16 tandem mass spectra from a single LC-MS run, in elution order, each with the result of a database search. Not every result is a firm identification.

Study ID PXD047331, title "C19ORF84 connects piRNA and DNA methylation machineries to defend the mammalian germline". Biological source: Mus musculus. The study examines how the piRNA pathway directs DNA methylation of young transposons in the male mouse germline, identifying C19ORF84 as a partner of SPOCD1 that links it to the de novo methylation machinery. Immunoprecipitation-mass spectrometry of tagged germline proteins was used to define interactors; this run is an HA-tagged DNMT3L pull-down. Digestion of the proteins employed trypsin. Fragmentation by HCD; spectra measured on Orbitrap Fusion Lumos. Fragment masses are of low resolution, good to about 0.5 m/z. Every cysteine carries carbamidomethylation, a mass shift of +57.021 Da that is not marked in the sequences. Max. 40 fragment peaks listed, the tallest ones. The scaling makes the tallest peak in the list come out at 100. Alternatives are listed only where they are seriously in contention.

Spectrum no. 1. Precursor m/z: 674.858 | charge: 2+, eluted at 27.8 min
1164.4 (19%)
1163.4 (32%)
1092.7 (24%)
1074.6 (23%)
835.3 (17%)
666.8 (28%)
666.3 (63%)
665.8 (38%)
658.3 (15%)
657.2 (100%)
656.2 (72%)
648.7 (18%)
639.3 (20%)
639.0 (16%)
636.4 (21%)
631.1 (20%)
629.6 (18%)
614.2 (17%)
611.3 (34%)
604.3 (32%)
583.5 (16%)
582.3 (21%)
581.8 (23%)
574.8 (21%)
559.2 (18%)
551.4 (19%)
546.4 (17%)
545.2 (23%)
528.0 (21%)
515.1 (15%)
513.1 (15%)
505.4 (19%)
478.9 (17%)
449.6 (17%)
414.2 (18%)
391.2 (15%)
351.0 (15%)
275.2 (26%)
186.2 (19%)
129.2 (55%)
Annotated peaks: 275.2: y2 | 505.4: y4 | 1092.7: y9 | 582.3: y10^2+ | 186.2: b2 | 129.2: y1-18 | 1074.6: b10 or y9-18 | 666.3: p-18^2+
Proposed sequence: GKAEQTQTTEKK (prob. 0.90)
Theoretical neutral mass: 1347.6994 Da
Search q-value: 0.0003
Order taken from the database: G1-K2, E4-T8, T9-E10

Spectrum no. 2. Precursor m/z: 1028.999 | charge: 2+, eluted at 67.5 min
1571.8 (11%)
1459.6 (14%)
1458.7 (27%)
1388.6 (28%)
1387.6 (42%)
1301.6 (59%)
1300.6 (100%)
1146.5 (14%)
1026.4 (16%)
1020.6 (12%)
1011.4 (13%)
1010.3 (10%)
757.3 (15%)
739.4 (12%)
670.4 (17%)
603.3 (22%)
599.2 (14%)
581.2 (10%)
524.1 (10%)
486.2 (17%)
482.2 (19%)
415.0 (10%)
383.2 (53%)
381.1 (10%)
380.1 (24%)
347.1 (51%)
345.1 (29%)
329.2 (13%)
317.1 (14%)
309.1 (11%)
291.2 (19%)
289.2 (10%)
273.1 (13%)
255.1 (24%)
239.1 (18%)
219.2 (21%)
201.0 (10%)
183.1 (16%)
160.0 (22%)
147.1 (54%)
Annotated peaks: 147.1: y1 | 603.3: y7 | 1146.5: y14 | 1300.6: y16 | 1387.6: y17 | 1458.7: y18 | 1571.8: y19 | 415.0: b6 | 486.2: b7 | 599.2: b8 | 670.4: b9 | 757.3: b10 | 581.2: b8-18 | 739.4: b10-18 | 1301.6: y16 isotope | 1388.6: y17 isotope | 1459.6: y18 isotope
Proposed sequence: AASGGAALASPGPGSGSGTPTGSGGK (prob. 0.90)
Theoretical neutral mass: 2055.9821 Da
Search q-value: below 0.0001
Order taken from the database: A1-A6, P11-G12, P13-T19, P20-G25

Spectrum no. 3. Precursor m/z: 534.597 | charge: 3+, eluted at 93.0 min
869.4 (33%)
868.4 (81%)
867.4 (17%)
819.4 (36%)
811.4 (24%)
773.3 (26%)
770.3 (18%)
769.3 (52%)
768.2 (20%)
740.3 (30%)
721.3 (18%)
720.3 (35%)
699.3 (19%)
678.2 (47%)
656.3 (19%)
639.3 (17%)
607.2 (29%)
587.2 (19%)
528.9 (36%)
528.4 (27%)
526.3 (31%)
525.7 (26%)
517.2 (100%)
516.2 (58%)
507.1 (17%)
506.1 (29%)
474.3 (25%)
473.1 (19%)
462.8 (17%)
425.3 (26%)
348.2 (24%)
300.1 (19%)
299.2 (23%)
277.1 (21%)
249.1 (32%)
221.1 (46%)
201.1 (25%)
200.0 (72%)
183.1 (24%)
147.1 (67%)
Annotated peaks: 147.1: y1 | 526.3: y5 | 639.3: y6 | 740.3: y7 | 811.4: y8 | 462.8: y9^2+ | 607.2: b5 | 678.2: b6 | 773.3: b7-18 | 528.9: p-18^3+
Proposed sequence: CM(ox)LDAALATLNAHGK (prob. 0.99)
Theoretical neutral mass: 1600.7701 Da
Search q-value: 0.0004
Order taken from the database: C1-A5, N11-G14

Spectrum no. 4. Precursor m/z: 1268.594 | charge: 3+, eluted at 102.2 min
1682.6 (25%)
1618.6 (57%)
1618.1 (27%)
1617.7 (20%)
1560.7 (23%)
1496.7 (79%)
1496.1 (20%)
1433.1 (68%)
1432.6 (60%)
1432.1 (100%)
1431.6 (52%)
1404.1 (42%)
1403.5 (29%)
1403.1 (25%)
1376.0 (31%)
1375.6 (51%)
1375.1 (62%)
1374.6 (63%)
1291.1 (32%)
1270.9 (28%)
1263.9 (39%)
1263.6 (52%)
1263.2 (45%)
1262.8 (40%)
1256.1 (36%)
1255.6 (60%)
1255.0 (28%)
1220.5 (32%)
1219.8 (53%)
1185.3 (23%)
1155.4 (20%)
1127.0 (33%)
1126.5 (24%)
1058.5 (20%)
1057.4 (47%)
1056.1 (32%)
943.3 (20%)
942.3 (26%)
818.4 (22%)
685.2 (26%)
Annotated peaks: 818.4: y8 | 1057.4: y11 | 1270.9: y14 | 1127.0: y24^2+ | 1219.8: y26^2+ | 1255.6: y27^2+ | 1291.1: y28^2+ | 1375.1: y30^2+ | 1403.5: y31^2+ | 1432.1: y32^2+ | 1560.7: y34^2+ | 1618.1: y35^2+ | 685.2: b6 | 942.3: b8 | 1155.4: b23^2+ | 1496.1: y33^2+ or y17 | 1262.8: p-18^3+ | 1058.5: y11 isotope
Proposed sequence: SPEQQDQEGGPAAAADAASEELRPGAAAAPAAPAETASSR (prob. 0.90)
Theoretical neutral mass: 3802.7630 Da
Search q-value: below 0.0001
Order taken from the database: S1-Q5, Q7-E8, P11-A12, A15-D16, A17-R23, P24-A26, P30-A32, P33-R40

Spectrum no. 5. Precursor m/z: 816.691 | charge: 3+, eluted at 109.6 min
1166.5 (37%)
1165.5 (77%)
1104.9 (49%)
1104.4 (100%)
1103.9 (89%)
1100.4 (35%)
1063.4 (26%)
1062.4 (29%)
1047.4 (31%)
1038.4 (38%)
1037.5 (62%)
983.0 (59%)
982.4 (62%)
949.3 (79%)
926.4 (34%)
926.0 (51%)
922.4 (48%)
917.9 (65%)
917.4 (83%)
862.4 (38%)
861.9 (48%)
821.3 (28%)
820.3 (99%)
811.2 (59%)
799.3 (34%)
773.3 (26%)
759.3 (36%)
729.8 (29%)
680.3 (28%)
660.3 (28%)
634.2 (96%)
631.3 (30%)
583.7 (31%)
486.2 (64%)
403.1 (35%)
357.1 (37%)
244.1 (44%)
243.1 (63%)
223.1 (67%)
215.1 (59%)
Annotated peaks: 403.1: y3 | 631.3: y5 | 759.3: y6 | 922.4: y7 | 1037.5: y8 | 1165.5: y9 | 223.1: a2 | 1062.4: y17-18^2+ or y17-17^2+ | 1038.4: y8 isotope | 1166.5: y9 isotope
Proposed sequence: SYGM(ox)WAHSM(ox)TVQDYQDLIDR (prob. 0.90)
Theoretical neutral mass: 2447.0522 Da
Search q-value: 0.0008
Order taken from the database: S1-V11, D16-L17, I18-R20

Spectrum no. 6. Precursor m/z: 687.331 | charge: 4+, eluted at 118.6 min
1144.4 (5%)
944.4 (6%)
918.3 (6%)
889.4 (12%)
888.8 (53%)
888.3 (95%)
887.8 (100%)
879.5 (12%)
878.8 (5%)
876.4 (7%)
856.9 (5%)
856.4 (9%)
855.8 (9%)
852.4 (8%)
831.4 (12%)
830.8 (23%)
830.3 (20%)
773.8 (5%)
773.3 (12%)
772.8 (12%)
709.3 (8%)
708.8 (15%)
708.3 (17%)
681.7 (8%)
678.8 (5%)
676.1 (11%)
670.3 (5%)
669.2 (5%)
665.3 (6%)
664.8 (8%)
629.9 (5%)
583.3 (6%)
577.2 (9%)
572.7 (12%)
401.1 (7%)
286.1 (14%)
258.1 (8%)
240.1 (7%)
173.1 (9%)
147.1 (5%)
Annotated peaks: 887.8: y17^2+ | 1144.4: y22^2+ | 676.1: b6 | 773.3: b7 | 678.8: b13^2+
Proposed sequence: (ac)-MATLGCPEAGRVAAADGQKWLSSGDR (prob. 0.50); alternatively another sequence or form (prob. 0.50)

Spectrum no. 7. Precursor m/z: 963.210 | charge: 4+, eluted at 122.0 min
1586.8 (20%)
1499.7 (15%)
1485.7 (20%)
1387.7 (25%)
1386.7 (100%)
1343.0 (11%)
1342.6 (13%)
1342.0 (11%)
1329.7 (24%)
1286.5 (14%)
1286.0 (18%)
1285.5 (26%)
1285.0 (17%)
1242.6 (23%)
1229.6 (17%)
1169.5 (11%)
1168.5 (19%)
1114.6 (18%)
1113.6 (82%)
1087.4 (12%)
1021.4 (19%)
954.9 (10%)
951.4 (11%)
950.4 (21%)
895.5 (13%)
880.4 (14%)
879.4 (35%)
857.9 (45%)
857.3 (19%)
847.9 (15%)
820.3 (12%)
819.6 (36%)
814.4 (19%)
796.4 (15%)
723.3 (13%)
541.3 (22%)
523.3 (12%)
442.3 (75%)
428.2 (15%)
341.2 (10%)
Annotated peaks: 723.3: y6 | 879.4: y8 | 950.4: y9 | 1021.4: y10 | 1168.5: y11 | 1087.4: b19^2+ | 819.6: b22^3+ | 1285.5: b23^2+ | 1342.0: b24^2+ | 880.4: y8 isotope | 951.4: y9 isotope | 1169.5: y11 isotope
Proposed sequence: SPNCQGLM(ox)HLQGKPVCSFDPEGLIFAAGVNSEM(ox)VK (prob. 0.60); alternatively another sequence or form (prob. 0.40)

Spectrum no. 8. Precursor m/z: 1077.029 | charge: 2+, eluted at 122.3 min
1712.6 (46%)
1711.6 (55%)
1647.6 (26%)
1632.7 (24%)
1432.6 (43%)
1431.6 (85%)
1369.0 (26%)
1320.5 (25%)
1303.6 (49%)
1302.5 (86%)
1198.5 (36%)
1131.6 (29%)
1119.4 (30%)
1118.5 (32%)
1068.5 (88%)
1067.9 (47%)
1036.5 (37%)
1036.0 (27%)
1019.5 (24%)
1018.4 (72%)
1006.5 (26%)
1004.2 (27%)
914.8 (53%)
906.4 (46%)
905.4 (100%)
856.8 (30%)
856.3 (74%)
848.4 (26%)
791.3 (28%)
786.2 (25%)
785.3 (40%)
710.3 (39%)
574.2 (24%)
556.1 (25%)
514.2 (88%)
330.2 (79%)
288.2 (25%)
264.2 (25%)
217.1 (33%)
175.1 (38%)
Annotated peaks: 175.1: y1 | 288.2: y2 | 791.3: y6 | 905.4: y7 | 1018.4: y8 | 1131.6: y9 | 1302.5: y11 | 1431.6: y12 | 264.2: a2 | 1067.9: p-18^2+ | 906.4: y7 isotope | 1019.5: y8 isotope | 1303.6: y11 isotope | 1432.6: y12 isotope
Proposed sequence: QYETSLEGNLINQDIM(ox)LR (prob. 0.90)
Theoretical neutral mass: 2152.0470 Da
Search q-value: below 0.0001
Order taken from the database: Q1-L6, G8-N9, Q13-M16

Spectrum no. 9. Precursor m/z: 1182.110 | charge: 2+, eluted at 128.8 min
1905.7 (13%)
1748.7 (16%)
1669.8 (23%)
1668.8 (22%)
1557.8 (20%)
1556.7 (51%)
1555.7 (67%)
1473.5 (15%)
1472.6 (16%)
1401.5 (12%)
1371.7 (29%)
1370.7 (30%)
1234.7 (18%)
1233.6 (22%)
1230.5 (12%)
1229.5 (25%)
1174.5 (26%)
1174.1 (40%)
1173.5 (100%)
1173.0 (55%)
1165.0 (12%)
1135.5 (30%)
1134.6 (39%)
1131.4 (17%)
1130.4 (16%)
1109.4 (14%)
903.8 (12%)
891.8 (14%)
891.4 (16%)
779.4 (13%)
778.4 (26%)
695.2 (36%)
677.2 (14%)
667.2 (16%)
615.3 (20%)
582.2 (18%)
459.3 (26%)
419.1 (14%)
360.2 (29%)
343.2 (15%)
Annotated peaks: 360.2: y3 | 459.3: y4 | 615.3: y6 | 778.4: y7 | 891.4: y8 | 1134.6: y11 | 1233.6: y12 | 1370.7: y13 | 1555.7: y15 | 1668.8: y16 | 419.1: b3 | 582.2: b4 | 695.2: b5 | 1130.4: b9 | 1229.5: b10 | 1401.5: b12 | 1472.6: b13 | 1748.7: b15 | 343.2: y3-17 | 677.2: b5-18 | 667.2: a5 | 1173.0: p-18^2+ | 779.4: y7 isotope | 1135.5: y11 isotope | 1230.5: b10 isotope | 1234.7: y12 isotope | 1371.7: y13 isotope | 1473.5: b13 isotope | 1556.7: y15 isotope | 1669.8: y16 isotope
Proposed sequence: ECEYLIGQHVTAALYGVVNVK (prob. 0.99)
Theoretical neutral mass: 2362.1991 Da
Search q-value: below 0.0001
Order taken from the database: E1-E3, G7-Q8, T11-A12, G16-V17, N19-K21

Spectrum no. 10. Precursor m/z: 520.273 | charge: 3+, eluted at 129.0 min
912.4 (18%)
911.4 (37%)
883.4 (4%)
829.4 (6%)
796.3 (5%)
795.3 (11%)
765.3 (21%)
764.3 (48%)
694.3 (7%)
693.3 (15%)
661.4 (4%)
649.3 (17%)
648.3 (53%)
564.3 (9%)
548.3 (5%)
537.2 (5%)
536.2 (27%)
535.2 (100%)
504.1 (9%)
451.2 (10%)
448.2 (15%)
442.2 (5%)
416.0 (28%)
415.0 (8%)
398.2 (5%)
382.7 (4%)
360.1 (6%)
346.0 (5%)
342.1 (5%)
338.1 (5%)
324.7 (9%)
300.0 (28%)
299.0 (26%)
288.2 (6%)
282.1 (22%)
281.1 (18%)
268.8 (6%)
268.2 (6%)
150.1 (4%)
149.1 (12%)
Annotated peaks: 288.2: y2 | 448.2: y3 | 535.2: y4 | 268.2: y4^2+ | 648.3: y5 | 324.7: y5^2+ | 795.3: y6 | 398.2: y6^2+ | 338.1: b3 | 451.2: b4 | 564.3: b5 | 693.3: b6 | 764.3: b7 | 382.7: b7^2+ | 911.4: b8 | 536.2: y4 isotope | 649.3: y5 isotope | 694.3: b6 isotope | 765.3: b7 isotope | 796.3: y6 isotope | 912.4: b8 isotope
Proposed sequence: AEHLIEAFLSCLR (prob. 0.99)
Theoretical neutral mass: 1557.7973 Da
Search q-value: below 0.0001
Order taken from the database: A1-H3, L12-R13

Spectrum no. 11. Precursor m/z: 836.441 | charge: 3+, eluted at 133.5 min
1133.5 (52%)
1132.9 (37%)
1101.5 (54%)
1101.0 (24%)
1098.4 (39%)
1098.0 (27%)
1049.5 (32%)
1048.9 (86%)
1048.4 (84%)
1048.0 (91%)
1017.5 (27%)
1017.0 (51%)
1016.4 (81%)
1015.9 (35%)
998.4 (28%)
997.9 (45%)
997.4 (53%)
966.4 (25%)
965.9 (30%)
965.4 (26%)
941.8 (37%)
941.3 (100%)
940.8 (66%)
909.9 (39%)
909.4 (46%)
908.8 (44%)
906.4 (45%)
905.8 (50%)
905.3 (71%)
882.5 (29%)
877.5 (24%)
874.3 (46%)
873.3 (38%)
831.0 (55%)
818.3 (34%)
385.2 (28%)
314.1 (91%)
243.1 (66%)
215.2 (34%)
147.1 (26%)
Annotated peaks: 905.3: y15^2+ | 941.3: y16^2+ | 997.4: y17^2+ | 1048.0: y18^2+ | 1098.0: y19^2+ | 1133.5: y20^2+ | 243.1: b2 | 314.1: b3 | 215.2: a2 | 385.2: a4
Proposed sequence: LEAVTLASM(ox)LM(ox)EENFLRPVGVR (prob. 0.90)
Theoretical neutral mass: 2506.2924 Da
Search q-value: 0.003
Order taken from the database: L1-E2, S8-R22

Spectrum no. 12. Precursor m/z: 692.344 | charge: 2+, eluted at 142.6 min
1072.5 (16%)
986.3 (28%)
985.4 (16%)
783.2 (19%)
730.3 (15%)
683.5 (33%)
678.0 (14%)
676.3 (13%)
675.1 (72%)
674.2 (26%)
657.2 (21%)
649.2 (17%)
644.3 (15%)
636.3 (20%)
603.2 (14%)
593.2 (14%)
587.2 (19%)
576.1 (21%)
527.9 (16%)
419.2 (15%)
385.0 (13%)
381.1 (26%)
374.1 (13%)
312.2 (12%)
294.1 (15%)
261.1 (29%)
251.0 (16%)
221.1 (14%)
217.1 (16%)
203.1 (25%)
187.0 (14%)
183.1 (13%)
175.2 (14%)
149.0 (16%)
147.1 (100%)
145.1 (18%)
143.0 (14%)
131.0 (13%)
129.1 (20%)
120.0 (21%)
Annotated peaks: 147.1: y1 | 261.1: y3 | 374.1: y4 | 636.3: y6 | 985.4: y9 | 1072.5: y10 | 312.2: b3 | 129.1: y1-18 | 187.0: y2-17 | 294.1: b3-18 | 381.1: b4-18 | 730.3: b7-18 | 683.5: p-18^2+ | 120.0: F immonium
Proposed sequence: (pyro)-QSISDSFYVLGGK (prob. 0.99)
Theoretical neutral mass: 1382.6718 Da
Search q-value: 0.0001
Order taken from the database: Q1-I3, D5-F7, Y8-V9

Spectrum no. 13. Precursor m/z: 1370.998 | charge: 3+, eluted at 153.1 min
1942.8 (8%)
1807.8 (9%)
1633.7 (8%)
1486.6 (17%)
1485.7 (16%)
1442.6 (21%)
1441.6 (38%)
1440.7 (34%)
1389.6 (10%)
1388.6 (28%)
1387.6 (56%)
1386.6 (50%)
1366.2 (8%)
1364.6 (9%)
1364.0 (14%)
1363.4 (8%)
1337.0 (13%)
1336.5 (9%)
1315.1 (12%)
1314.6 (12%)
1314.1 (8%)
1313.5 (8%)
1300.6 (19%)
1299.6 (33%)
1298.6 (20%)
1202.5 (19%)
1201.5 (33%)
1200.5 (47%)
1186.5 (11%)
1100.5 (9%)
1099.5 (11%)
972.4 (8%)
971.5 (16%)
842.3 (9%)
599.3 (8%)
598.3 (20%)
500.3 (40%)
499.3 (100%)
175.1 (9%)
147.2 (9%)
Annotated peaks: 175.1: y1 | 499.3: y4 | 598.3: y5 | 842.3: y7 | 1099.5: y9 | 1200.5: y10 | 1299.6: y11 | 1386.6: y12 | 1485.7: y13 | 1336.5: y23^2+ | 1298.6: b11 | 1440.7: b13 | 1313.5: b23^2+ | 1363.4: b24^2+ | 971.5: y8 or b18^2+ | 500.3: y4 isotope | 599.3: y5 isotope | 1100.5: y9 isotope | 1201.5: y10 isotope | 1300.6: y11 isotope | 1441.6: b13 isotope | 1486.6: y13 isotope
Proposed sequence: FLSDLVNCHVIAAPSM(ox)VAM(ox)FENFVSVTQEEDVPQVR (prob. 0.90)
Theoretical neutral mass: 4109.9537 Da
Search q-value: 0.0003
Order taken from the database: F1-I11, P14-F23, Q28-E29, E30-D31, P33-V35

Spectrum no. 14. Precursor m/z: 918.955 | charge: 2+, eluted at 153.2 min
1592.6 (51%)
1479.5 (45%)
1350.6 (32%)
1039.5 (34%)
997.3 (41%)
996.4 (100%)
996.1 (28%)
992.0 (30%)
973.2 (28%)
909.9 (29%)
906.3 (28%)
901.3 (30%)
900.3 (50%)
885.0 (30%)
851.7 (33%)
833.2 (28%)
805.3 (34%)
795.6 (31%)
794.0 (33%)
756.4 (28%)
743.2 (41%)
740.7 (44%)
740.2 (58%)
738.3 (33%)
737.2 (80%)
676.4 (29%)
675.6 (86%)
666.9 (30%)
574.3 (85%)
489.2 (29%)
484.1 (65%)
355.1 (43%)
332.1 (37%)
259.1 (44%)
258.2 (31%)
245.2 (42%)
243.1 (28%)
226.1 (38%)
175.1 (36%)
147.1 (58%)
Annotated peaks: 245.2: y2 | 332.1: b3 | 574.3: b5 | 737.2: b6 | 996.4: b9 | 1350.6: b12 | 1479.5: b13 | 1592.6: b14 | 243.1: b2-18 | 909.9: p-18^2+ | 738.3: b6 isotope | 997.3: b9 isotope
Proposed sequence: M(ox)LAELYGSDPQEELII (prob. 0.99)
Theoretical neutral mass: 1835.8863 Da
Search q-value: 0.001
Order taken from the database: M1-A3, E4-L5, G7-D9, P10-E12

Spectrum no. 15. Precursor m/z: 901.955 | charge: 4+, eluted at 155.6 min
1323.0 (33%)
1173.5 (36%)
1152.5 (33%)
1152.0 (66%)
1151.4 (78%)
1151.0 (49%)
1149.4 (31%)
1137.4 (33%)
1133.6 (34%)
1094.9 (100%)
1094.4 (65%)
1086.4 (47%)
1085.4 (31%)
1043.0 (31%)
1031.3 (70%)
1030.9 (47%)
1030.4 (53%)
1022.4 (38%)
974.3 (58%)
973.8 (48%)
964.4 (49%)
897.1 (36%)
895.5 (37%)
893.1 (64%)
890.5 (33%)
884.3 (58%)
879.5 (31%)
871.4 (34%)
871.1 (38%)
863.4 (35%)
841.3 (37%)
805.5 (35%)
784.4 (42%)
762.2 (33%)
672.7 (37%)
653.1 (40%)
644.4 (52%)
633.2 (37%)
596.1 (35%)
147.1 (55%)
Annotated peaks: 633.2: y5 | 1022.4: y8 | 974.3: y16^2+ | 1030.4: y17^2+ | 1094.9: y18^2+ | 1151.4: y19^2+ | 805.5: y20^3+ | 1323.0: y22^2+ | 890.5: b8 | 653.1: b12^2+
Proposed sequence: GHIVLLQEAETLIQIEEDSTHIICDNDETLR (prob. 0.90)
Theoretical neutral mass: 3603.7727 Da
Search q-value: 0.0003
Order taken from the database: G1-E8, E10-T11, E16-I23, C24-N26, D27-R31

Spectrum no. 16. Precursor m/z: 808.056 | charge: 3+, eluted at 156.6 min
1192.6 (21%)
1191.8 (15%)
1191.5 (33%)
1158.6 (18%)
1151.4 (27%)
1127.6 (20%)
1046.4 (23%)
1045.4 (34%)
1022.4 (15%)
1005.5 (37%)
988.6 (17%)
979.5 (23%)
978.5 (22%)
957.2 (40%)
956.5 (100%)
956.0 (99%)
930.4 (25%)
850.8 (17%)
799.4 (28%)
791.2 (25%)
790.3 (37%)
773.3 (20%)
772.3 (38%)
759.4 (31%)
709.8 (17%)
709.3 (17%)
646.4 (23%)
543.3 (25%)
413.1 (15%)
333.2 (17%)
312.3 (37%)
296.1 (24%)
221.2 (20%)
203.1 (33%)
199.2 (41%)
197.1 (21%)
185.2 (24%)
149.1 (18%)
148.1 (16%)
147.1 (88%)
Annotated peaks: 333.2: y3 | 543.3: y5 | 772.3: y7 | 930.4: y9 | 1045.4: y10 | 1158.6: y11 | 185.2: b2 | 1022.4: b9 | 1151.4: b10 | 790.3: b14^2+ | 773.3: y7 isotope | 1046.4: y10 isotope
Proposed sequence: LAFADEVM(ox)EEILDSADNPLTGR (prob. 0.90)
Theoretical neutral mass: 2421.1370 Da
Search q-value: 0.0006
Order taken from the database: L1-A2, F3-E9, D16-N17, P18-L19, T20-R22